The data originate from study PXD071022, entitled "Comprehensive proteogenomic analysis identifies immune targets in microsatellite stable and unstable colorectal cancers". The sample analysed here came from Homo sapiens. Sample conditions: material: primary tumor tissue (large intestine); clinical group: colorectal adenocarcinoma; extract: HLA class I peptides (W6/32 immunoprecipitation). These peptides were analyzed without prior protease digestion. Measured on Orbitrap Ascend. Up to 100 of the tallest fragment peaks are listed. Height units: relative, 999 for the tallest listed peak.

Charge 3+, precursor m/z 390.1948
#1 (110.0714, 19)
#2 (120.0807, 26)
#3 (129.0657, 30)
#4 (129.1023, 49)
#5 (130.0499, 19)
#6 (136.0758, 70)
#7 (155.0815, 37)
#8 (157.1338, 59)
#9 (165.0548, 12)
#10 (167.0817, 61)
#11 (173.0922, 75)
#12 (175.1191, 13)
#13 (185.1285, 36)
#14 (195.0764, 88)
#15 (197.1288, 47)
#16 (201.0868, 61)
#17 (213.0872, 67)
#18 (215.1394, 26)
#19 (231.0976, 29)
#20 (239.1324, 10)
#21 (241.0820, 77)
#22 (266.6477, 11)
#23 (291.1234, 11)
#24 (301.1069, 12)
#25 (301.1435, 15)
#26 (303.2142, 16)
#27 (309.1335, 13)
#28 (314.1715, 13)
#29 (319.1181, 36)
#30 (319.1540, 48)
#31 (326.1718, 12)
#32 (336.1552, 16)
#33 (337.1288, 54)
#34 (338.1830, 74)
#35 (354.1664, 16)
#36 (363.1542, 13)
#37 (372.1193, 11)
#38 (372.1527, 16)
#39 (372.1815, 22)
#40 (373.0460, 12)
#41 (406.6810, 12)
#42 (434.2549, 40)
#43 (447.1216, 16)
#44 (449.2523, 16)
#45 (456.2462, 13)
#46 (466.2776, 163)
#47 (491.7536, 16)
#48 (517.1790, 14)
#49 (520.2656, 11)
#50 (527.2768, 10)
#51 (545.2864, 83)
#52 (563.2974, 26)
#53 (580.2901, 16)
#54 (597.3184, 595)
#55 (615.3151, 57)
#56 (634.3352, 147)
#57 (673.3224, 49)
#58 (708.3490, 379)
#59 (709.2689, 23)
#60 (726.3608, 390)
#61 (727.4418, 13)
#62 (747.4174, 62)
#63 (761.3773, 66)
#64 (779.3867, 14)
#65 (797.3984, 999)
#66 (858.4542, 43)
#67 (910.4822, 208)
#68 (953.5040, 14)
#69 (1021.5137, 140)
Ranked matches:
#1 EELAEMKRY (confident)
Calculated monoisotopic mass: 1167.5594 Da | Share of listed intensity explained: 71% | Cleavages seen: 7 of 8 | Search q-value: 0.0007 | Protein match: Ankycorbin (RAI14, Q9P0K7) | Neutral mass: 1167.563 Da | Order not shown by the fragments: R8-Y9
Interpreted peaks:
- imm. Y, 136.0758
- internal LA-CO, 157.1338
- internal AE-CO, 173.0922
- internal LA, 185.1285
- internal AE, 201.0868
- a2, 231.0976
- b2-H2O, 241.0820
- internal ELA, 314.1715
- y2, 338.1830
- b3-H2O, 354.1664
- y3-NH3, 449.2523
- y3, 466.2776
- y8++, 520.2656
- internal EMKR, 545.2864
- y4-NH3, 580.2901
- y4, 597.3184
- y5-H2O, 708.3490
- y5, 726.3608
- y6-H2O, 779.3867
- y6, 797.3984
- y7, 910.4822
- y8-H2O, 1021.5137